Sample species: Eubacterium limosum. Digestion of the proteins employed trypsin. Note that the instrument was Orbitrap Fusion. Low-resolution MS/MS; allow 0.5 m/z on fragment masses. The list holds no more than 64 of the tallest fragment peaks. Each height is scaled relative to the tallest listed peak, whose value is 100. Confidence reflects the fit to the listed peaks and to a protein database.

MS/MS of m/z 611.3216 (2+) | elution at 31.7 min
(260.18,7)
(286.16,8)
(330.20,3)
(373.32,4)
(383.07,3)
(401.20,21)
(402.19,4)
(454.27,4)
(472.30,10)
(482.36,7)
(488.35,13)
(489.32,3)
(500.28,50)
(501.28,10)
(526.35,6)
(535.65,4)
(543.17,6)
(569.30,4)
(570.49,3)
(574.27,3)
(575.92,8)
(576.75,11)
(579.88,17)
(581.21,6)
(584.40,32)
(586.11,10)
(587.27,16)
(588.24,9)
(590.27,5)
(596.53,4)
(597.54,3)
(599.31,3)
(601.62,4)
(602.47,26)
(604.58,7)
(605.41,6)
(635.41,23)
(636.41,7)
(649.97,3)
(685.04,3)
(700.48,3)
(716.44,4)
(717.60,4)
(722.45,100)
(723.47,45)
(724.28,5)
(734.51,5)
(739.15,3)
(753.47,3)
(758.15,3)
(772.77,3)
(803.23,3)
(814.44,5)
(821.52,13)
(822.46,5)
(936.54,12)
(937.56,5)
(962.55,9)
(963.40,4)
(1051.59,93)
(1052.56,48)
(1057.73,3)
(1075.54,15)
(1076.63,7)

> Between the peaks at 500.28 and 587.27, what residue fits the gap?
With a residue mass of 87.03, serine (S) matches the gap of 86.99.

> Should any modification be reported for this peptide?
No, nothing to report.

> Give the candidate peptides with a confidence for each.
AVDDVSFDILK - 99%

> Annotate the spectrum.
[(260.18, "y2"), (373.32, "y3"), (488.35, "y4"), (635.41, "y5"), (722.45, "y6"), (821.52, "y7"), (936.54, "y8"), (1051.59, "y9"), (526.35, "y9++"), (575.92, "y10++"), (286.16, "b3"), (401.20, "b4"), (500.28, "b5"), (587.27, "b6"), (734.51, "b7"), (962.55, "b9"), (1075.54, "b10"), (482.36, "b5-H2O"), (569.30, "b6-H2O"), (716.44, "b7-H2O"), (472.30, "a5"), (602.47, "parent-H2O++"), (402.19, "b4 M+1"), (489.32, "y4 M+1"), (501.28, "b5 M+1"), (636.41, "y5 M+1"), (723.47, "y6 M+1"), (822.46, "y7 M+1"), (937.56, "y8 M+1"), (963.40, "b9 M+1"), (1052.56, "y9 M+1"), (1076.63, "b10 M+1")]

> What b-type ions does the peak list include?
b3, b4, b5, b6, b7, b9 and b10.

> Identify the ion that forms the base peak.
m/z 722.45 is assigned as y6, that is, the last 6 residues (SFDILK), charge 1+.

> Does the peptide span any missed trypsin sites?
No missed cleavages.

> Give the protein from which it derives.
ATP-binding cassette domain-containing protein (PTZ04_09155, A0ABT5USE3), residues 26 to 36; it is shared, with other genes numbering 1.